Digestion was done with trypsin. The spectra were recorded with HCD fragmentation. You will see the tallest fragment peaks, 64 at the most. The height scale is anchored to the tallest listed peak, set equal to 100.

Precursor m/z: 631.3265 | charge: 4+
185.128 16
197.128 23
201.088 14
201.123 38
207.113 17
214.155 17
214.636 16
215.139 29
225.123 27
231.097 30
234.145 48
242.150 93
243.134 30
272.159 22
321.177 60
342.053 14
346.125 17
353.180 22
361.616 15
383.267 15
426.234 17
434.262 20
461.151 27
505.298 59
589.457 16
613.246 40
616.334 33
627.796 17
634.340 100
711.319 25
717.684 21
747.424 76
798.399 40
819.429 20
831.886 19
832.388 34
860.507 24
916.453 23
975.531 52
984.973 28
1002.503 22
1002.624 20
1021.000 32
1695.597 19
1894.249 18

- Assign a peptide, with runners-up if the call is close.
  LQLQAHFSDKSEYDLLEAISSK
Probability correct: 0.99

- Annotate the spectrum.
    185.128 internal AI
  201.088 internal EA
  201.123 internal IS
  214.155 a2
  215.139 internal LE-CO
  225.123 b2-NH3
  234.145 y2
  242.150 b2
  243.134 internal LE
  272.159 internal AIS
  321.177 y3
  434.262 y4
  505.298 y5
  616.334 y6-H2O
  634.340 y6
  747.424 y7
  831.886 b14++
  832.388 b14++ M+1
  860.507 y8
  916.453 y16++
  975.531 y9
  984.973 y17++

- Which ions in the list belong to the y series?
  y2, y3, y4, y5, y6, y7, y8, y9, y16 and y17.

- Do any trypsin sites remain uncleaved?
  Total missed: 1 (after K10).

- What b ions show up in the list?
  b2 and b14.

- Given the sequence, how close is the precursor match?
  A theoretical m/z of 631.3248 puts the error at +2.7 ppm.